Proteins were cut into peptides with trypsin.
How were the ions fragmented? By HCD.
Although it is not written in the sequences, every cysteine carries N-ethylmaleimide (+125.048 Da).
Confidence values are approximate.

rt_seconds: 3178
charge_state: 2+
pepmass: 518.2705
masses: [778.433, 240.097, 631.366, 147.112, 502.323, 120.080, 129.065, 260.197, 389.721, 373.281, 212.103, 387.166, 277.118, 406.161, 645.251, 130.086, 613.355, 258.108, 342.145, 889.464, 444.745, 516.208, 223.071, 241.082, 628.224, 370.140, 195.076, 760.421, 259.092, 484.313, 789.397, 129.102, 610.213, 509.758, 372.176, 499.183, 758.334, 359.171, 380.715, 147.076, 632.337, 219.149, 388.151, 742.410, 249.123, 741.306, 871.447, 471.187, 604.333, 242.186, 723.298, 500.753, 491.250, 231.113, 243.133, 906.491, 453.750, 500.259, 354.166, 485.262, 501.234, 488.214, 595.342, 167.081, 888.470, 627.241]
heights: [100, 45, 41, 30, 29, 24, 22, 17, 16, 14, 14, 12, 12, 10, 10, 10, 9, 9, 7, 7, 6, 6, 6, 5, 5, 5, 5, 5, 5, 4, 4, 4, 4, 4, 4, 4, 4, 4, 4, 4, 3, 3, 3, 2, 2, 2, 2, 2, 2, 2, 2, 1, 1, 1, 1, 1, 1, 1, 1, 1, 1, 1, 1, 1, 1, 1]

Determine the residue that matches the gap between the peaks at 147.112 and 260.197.
The residue mass of leucine or isoleucine (L/I) is 113.084, which matches the gap of 113.085.

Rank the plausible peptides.
EQFEELIK
Confidence in the match: 99%

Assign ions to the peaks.
120.08  imm F
129.10  y1-H2O
130.09  y1-NH3
147.11  y1
240.10  b2-H2O
241.08  b2-NH3
242.19  y2-H2O
243.13  internal-EL
249.12  internal-FE-CO
258.11  b2
259.09  internal-EE
260.20  y2
277.12  internal-FE
354.17  internal-EEL-H2O
372.18  internal-EEL
373.28  y3
380.72  y6-H2O(2+)
387.17  b3-H2O
388.15  b3-NH3
389.72  y6(2+)
406.16  internal-FEE
444.75  y7-H2O(2+)
453.75  y7(2+)
484.31  y4-H2O
485.26  internal-EELI
502.32  y4
509.76  precursor-NH3(2+)
516.21  b4-H2O
613.36  y5-H2O
631.37  y5
645.25  b5-H2O
758.33  b6-H2O
760.42  y6-H2O
778.43  y6
889.46  y7-NH3
906.49  y7

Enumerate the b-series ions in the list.
b2.